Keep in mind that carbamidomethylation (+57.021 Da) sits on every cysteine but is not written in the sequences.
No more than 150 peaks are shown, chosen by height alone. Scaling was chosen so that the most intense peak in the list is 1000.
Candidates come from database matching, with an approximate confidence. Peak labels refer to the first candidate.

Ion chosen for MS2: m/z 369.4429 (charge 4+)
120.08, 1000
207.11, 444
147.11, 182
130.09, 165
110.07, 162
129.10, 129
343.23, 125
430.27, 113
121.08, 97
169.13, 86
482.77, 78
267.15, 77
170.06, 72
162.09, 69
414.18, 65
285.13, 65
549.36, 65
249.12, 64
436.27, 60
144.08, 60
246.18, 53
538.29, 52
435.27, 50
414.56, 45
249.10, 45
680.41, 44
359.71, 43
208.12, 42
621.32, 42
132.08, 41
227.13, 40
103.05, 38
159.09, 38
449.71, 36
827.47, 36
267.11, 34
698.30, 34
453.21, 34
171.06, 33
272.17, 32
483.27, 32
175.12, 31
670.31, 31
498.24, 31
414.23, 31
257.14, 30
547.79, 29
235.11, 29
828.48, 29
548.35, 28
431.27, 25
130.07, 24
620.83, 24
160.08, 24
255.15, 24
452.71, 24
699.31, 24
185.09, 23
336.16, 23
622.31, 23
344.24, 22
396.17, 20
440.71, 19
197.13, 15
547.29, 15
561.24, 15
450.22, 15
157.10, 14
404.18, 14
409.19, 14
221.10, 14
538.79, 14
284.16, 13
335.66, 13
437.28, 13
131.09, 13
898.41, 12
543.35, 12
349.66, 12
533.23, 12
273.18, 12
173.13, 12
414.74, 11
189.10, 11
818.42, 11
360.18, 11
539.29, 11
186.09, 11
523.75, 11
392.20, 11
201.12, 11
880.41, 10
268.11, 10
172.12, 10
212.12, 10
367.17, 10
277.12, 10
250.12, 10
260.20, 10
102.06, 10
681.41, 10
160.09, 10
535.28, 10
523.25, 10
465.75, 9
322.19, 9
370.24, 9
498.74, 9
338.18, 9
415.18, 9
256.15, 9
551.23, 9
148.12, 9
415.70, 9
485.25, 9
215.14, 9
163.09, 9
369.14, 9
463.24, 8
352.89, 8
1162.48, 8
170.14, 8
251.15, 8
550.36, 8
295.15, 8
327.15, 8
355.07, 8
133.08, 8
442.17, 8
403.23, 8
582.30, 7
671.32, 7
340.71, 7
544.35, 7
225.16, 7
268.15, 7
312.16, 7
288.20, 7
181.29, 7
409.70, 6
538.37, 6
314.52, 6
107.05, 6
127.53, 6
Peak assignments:
  147.11 y1
  246.18 y2
  343.23 y3
  172.12 y3^2
  430.27 y4
  543.35 y5
  680.41 y6
  340.71 y6^2
  827.47 y7
  482.77 y8^2
  322.19 y8^3
  547.29 y9^2
  620.83 y10^2
  463.24 y11^3
  235.11 b2
  523.25 b8^2
  129.10 y1-18
  130.09 y1-17
  538.29 y9-18^2
  207.11 a2
  157.10 internal SP-28
  169.13 internal PV-28
  173.13 internal IS-28
  185.09 internal SP
  197.13 internal PV
  201.12 internal IS
  249.10 internal EH-18
  249.12 internal FE-28
  251.15 internal HI
  257.14 internal HF-28
  267.11 internal EH
  277.12 internal FE
  284.16 internal SPV
  285.13 internal HF
  338.18 internal HIS
  396.17 internal FEH-18
  414.18 internal FEH
  485.25 internal FHIS
  551.23 internal EHFH
  561.24 internal FFEH
  102.06 Imm-E
  110.07 Imm-H
  120.08 Imm-F
  121.08 Imm-F 13C
  131.09 y1-17 13C
  148.12 y1 13C
  170.14 internal PV-28 13C
  208.12 a2 13C
  250.12 internal FE-28 13C
  268.11 internal EH 13C
  344.24 y3 13C
  431.27 y4 13C
  483.27 y8^2 13C
  544.35 y5 13C
  681.41 y6 13C
  828.48 y7 13C
Suggested sequence: SFFEHFHISPVK (99%)
Molecular formula: C72H99N17O17
Theoretical neutral mass: 1473.7405 Da
Precursor error: +1.4 ppm
Organism: Homo sapiens
Neutral mass: 1473.742 Da
Order taken from the database: none

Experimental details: The sample derives from Homo sapiens. Recorded for this sample: material: peripheral blood mononuclear cell nuclear extract; treatment: none (nuclear proteome); extract: nuclear extract, FASP digest; method: label-free, SAX fractionation; fraction: SAX pH 8. Fragmentation was carried out by HCD.